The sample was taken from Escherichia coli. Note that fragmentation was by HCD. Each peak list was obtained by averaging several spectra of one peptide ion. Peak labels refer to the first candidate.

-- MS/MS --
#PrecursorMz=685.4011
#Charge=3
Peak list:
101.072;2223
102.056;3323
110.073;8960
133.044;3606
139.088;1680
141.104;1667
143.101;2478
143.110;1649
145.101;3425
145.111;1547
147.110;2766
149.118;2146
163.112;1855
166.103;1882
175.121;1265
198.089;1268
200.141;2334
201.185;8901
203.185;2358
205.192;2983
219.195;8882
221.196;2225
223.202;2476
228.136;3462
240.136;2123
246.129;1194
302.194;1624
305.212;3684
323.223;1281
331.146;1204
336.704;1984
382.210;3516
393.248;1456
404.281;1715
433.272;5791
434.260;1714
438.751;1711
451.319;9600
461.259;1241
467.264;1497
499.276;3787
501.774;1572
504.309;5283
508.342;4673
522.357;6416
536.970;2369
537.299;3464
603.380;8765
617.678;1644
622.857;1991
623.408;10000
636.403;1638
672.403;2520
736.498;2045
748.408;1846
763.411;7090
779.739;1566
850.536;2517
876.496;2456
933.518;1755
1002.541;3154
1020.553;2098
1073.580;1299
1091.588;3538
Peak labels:
* 451.319 = y1 +K(itraq8)
* 522.357 = y2 +A
* 623.408 = y3 +T
* 736.498 = y4 +I
* 850.536 = y5 +N
* 433.272 = b1 +(itraq8)-Q
* 504.309 = b2 +A
* 603.380 = b3 +V
* 763.411 = b4 +C(cam)
* 876.496 = b5 +I
* 933.518 = b6 +G
* 1020.553 = b7 +S
* 1091.588 = b8 +A
* 1002.541 = b7-H2O
* 1073.580 = b8-H2O
* 331.146 = internal AVC(cam)
* 101.072 = Q immonium
* 133.044 = C(cam) immonium
* 305.212 = tag ion
ID: (itraq8)-QAVC(cam)IGSALNITAK(itraq8) (0.99)
Calculated mass: 2053.1815 Da
Cleavages seen: 13 of 13
Species: Escherichia coli
Stretches of unproven order: none